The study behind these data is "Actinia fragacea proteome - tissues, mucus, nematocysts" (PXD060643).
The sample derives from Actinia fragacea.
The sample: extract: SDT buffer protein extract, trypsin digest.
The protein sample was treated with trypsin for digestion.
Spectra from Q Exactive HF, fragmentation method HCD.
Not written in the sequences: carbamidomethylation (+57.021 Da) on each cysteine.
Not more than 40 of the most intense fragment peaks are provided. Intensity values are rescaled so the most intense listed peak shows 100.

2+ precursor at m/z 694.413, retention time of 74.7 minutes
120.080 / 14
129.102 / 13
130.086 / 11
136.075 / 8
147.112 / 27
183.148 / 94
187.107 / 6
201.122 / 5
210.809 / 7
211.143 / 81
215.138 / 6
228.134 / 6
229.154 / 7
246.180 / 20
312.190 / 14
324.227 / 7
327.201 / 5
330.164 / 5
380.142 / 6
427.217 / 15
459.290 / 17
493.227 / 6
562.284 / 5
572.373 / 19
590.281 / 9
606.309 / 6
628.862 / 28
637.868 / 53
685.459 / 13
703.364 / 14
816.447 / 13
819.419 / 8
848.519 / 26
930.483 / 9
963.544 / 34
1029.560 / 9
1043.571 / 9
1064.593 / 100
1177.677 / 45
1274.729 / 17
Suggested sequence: IPLTDYILNVVK (prob. 0.99)
Mods: none; Formula: C66H110N14O18; Matched intensity: 91%; Cleavages seen: 11 of 11; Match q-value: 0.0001; Neutral mass: 1386.811 Da; Specificity: one end was not made by the enzyme; Stretches of unproven order: none
Assigned peaks:
129.102  y1-H2O
130.086  y1-NH3
136.075  imm(Y)
147.112  y1
183.148  a2
211.143  b2
215.138  internal LT
228.134  internal LN
229.154  y2-NH3
246.180  y2
312.190  internal PLT
324.227  b3
327.201  internal LNV
330.164  internal LTD
380.142  internal TDY
427.217  internal PLTD
459.290  y4
493.227  internal LTDY
572.373  y5
590.281  internal PLTDY
628.862  y11-H2O++
637.868  y11++
685.459  y6
703.364  b6
816.447  b7
848.519  y7
963.544  y8
1043.571  b9
1064.593  y9
1177.677  y10
1274.729  y11